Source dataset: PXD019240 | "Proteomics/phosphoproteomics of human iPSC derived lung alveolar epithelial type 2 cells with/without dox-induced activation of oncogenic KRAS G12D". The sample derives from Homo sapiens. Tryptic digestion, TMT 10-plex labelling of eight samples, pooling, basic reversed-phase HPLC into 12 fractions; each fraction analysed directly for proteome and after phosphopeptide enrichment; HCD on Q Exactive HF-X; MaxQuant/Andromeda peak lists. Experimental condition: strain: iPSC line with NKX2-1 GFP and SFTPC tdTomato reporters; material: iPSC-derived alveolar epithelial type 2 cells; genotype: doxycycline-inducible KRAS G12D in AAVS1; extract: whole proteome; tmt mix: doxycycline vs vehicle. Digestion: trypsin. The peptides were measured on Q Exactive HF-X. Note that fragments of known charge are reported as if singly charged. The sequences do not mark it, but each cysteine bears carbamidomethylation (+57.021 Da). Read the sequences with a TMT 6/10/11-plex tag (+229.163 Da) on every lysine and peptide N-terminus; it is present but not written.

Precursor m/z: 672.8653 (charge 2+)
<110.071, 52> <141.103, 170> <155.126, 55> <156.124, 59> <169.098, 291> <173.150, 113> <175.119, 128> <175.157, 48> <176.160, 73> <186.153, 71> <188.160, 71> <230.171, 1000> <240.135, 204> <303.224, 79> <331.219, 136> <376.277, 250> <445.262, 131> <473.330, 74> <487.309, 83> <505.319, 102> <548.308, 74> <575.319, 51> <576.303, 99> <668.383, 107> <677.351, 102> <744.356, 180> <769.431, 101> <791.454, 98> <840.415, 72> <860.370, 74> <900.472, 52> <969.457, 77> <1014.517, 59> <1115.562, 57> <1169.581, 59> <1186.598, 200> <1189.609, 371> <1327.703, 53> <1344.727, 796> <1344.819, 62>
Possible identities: {"TNMTYEK": 0.99}
Monoisotopic mass: 1343.7161 Da | Precursor error: -0.0 ppm | Matched intensity: 56% | Protein: Transcription factor ETV6 (ETV6, P41212) | Residues: 387-393 | Protein's organism: Homo sapiens | Measured neutral mass: 1343.716 Da | Stretches of unproven order: none
Matched peaks:
<110.071, 52> [?] <141.103, 170> [?] <155.126, 55> [?] <156.124, 59> [?] <169.098, 291> [?] <173.150, 113> [?] <175.119, 128> [?] <175.157, 48> [?] <176.160, 73> [?] <186.153, 71> [?] <188.160, 71> [?] <230.171, 1000> [whole tag] <240.135, 204> [?] <303.224, 79> [a1] <331.219, 136> [b1] <376.277, 250> [y1] <445.262, 131> [b2] <473.330, 74> [?] <487.309, 83> [y2-H2O] <505.319, 102> [y2] <548.308, 74> [a3] <575.319, 51> [?] <576.303, 99> [b3] <668.383, 107> [y3] <677.351, 102> [b4] <744.356, 180> [?] <769.431, 101> [y4] <791.454, 98> [?] <840.415, 72> [b5] <860.370, 74> [?] <900.472, 52> [y5] <969.457, 77> [b6] <1014.517, 59> [y6] <1115.562, 57> [?] <1169.581, 59> [?] <1186.598, 200> [?] <1189.609, 371> [?] <1327.703, 53> [?] <1344.727, 796> [precursor] <1344.819, 62> [?]